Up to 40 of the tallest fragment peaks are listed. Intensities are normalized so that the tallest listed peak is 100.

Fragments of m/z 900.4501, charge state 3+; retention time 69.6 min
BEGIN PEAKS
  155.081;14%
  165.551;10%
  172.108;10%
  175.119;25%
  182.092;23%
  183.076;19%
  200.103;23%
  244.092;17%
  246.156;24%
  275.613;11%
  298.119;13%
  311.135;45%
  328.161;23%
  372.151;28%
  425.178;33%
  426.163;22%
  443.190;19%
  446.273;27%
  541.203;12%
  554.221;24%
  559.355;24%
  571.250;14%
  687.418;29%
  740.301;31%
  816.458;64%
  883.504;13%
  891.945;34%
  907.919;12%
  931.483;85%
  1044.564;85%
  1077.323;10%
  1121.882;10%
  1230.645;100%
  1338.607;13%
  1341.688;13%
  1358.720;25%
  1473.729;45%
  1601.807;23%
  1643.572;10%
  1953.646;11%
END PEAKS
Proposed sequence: PSKC[+57.0215]PSLKQ[+0.9840]AQDQWLDEQLSIAR
Probability: 45%
Other candidates: PSKC[+57.0215]PSLKQAQDQWLDEQLSIAR selected as M+1 [20%]; PSKC[+57.0215]PSLKQAQ[+0.9840]DQWLDEQLSIAR [20%]
Source protein: Serine/threonine-protein phosphatase CPPED1 (CPPED1, Q9BRF8); Precursor neutral mass: 2698.328 Da
Assignments (best match):
BEGIN PEAKS
  155.081;14% [?]
  165.551;10% [?]
  172.108;10% [int. AQ-CO]
  175.119;25% [y1]
  182.092;23% [?]
  183.076;19% [?]
  200.103;23% [int. AQ]
  244.092;17% [int. QD]
  246.156;24% [y2]
  275.613;11% [?]
  298.119;13% [?]
  311.135;45% [?]
  328.161;23% [?]
  372.151;28% [int. QDQ]
  425.178;33% [?]
  426.163;22% [?]
  443.190;19% [int. AQDQ]
  446.273;27% [y4]
  541.203;12% [?]
  554.221;24% [?]
  559.355;24% [y5]
  571.250;14% [?]
  687.418;29% [y6]
  740.301;31% [?]
  816.458;64% [y7]
  883.504;13% [?]
  891.945;34% [?]
  907.919;12% [?]
  931.483;85% [y8]
  1044.564;85% [y9]
  1077.323;10% [?]
  1121.882;10% [?]
  1230.645;100% [y10]
  1338.607;13% [?]
  1341.688;13% [y11-NH3]
  1358.720;25% [y11]
  1473.729;45% [y12]
  1601.807;23% [y13]
  1643.572;10% [?]
  1953.646;11% [?]
END PEAKS

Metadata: The sample is from Homo sapiens. The sample: clinical group: histologically normal; time: adult; material: liver; extract: SDS-PAGE gel protein fractionation; method: gel fractionation, LTQ Orbitrap Elite; fraction: 15. Spectra were acquired by HCD fragmentation.